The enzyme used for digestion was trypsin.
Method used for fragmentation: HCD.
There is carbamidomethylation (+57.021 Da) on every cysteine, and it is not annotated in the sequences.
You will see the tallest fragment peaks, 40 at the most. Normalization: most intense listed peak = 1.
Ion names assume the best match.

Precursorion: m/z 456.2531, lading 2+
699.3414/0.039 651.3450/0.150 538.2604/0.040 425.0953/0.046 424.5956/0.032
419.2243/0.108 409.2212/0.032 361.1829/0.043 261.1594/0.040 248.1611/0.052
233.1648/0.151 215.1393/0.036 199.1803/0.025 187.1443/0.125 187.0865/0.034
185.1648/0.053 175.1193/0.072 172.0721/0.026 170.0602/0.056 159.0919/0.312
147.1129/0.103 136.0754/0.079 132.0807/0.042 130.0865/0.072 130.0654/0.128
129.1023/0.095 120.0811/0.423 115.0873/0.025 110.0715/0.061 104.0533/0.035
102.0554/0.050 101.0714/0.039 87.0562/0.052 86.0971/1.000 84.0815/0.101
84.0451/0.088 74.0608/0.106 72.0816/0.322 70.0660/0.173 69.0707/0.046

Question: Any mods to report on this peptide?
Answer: No reportable modification.

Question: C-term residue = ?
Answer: Arginine, written R.

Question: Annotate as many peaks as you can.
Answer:
- y1, 175.1193
- y3, 409.2212
- y4, 538.2604
- y5, 651.3450
- b2, 261.1594
- a2, 233.1648
- immonium E-H2O, 84.0451
- immonium L/I, 86.0971
- immonium E, 102.0554
- immonium F, 120.0811

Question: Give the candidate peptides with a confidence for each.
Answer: {"FLLESFR": 0.95}

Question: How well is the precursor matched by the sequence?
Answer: The mass error is +0.4 ppm, as the calculated m/z is 456.2529.